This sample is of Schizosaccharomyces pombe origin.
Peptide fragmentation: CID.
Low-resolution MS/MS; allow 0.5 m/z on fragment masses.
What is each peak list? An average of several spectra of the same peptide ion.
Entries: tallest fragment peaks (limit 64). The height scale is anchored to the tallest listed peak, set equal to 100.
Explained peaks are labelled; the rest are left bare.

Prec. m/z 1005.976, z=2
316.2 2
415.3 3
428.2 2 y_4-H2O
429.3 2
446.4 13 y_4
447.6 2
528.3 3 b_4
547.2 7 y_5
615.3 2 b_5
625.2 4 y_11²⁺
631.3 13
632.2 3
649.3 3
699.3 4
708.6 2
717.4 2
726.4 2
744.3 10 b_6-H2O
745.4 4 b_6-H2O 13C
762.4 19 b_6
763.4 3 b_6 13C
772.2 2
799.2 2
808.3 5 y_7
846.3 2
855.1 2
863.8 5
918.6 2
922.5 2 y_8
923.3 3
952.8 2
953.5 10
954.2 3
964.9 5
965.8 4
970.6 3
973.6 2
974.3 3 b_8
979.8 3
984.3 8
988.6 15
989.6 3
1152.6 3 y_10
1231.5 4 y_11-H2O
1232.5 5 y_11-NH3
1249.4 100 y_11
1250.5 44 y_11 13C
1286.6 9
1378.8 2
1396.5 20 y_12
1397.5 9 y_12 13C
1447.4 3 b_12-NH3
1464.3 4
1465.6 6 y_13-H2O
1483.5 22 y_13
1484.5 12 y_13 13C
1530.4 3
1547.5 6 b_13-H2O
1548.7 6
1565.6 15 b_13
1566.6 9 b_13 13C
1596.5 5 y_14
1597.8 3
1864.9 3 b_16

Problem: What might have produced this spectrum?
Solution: VWEISFPDDNNFTPTTK
Certainty: 0.99
Close rivals: nothing close

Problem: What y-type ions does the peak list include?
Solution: y4, y5, y7, y8, y10, y11, y12, y13 and y14.